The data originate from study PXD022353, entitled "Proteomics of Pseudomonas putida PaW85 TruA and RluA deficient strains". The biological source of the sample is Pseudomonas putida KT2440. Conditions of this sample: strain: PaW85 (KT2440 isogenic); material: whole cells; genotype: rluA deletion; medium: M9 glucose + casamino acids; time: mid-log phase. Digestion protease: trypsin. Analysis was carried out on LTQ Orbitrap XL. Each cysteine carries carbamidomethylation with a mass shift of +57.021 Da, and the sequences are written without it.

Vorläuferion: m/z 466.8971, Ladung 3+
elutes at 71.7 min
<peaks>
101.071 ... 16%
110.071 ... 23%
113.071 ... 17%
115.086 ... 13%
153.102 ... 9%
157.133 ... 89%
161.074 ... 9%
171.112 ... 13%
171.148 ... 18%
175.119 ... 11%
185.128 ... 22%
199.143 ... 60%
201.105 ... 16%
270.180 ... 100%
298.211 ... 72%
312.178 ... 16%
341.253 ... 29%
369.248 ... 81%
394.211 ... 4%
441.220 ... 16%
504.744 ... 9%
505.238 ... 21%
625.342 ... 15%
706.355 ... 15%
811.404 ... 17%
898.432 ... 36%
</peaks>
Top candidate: ALGMQSGEAIEHR
How sure: firm
Modifications: none
Molecular formula: C57H95N19O20S
Explained intensity: 39%
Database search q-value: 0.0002
Protein: Protein translocase subunit SecA (secA, Q88N69)
Species: Pseudomonas putida
Order taken from the database: A1-L2, G3-Q5, G7-E8, A9-I10
Annotation: {"175.119": "y1", "312.178": "y2", "441.220": "y3", "625.342": "y5", "811.404": "y7", "898.432": "y8", "185.128": "b2", "504.744": "y9-H2O^2", "505.238": "y9-NH3^2", "157.133": "a2", "101.071": "immonium Q", "110.071": "immonium H"}